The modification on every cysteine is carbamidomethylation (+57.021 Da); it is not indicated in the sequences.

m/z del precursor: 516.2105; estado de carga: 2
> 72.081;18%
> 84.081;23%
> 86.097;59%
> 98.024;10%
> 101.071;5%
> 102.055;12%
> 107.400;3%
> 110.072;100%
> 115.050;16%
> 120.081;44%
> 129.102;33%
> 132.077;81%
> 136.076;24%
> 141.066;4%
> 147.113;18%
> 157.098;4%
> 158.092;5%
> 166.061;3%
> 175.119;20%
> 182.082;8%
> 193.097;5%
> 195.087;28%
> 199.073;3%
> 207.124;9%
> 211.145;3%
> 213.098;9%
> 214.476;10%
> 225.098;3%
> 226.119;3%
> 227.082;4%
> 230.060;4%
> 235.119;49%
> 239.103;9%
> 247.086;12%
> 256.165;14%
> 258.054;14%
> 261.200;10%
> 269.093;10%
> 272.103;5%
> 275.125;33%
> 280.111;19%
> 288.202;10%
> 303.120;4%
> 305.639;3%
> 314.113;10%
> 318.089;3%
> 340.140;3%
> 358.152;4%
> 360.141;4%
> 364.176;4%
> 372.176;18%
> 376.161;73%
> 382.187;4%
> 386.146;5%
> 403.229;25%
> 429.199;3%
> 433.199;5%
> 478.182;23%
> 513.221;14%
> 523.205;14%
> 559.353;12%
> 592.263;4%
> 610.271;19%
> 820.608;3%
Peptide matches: {"NCFPHHGY": 0.98}
Mods: only the fixed ones | Formula: C46H58N14O12S | Theoretical neutral mass: 1030.4079 Da | Mass error: -1.4 ppm | Share of listed intensity explained: 34% | Bonds covered: 5 of 7 | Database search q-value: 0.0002 | Protein match: Inorganic pyrophosphatase (IPP1, P00817)
Annotated peaks: 110.072 = immonium H, 120.081 = immonium F, 136.076 = immonium Y, 182.082 = y_1, 239.103 = y_2, 247.086 = a_2, 258.054 = b_2-NH3, 305.639 = y_5++, 358.152 = y_3-H2O, 372.176 = internal PHH, 376.161 = y_3, 382.187 = internal FPH, 429.199 = internal PHHG, 513.221 = y_4, 610.271 = y_5

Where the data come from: The sample analysed here came from Saccharomyces cerevisiae. Recorded for this sample: medium: YPD. Digest: trypsin. The measurements were made on Q Exactive HF.